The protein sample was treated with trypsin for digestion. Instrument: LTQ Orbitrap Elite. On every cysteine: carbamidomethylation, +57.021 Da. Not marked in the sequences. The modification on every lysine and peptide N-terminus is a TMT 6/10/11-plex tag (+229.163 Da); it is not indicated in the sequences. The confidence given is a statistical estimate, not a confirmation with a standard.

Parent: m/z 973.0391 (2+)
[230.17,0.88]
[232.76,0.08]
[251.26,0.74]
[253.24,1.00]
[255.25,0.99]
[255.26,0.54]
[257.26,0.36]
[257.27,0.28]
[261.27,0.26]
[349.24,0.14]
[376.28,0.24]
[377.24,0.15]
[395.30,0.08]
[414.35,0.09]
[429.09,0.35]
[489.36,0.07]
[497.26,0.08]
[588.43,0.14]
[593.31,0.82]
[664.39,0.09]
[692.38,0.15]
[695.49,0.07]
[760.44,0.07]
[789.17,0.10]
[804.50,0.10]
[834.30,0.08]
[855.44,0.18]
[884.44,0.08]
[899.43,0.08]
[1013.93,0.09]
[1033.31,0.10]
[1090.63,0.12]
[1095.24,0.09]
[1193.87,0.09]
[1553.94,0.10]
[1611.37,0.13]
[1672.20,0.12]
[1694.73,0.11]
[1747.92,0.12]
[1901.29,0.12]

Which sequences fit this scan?
FTDVYTGQTDVLK (confidence 99%)

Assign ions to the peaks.
- 230.17: cleaved tag
- 349.24: a1
- 376.28: y1
- 377.24: b1
- 489.36: y2
- 588.43: y3
- 593.31: b3
- 664.39: a4
- 692.38: b4
- 804.50: y5
- 855.44: b5
- 1090.63: y8

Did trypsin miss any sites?
None were missed.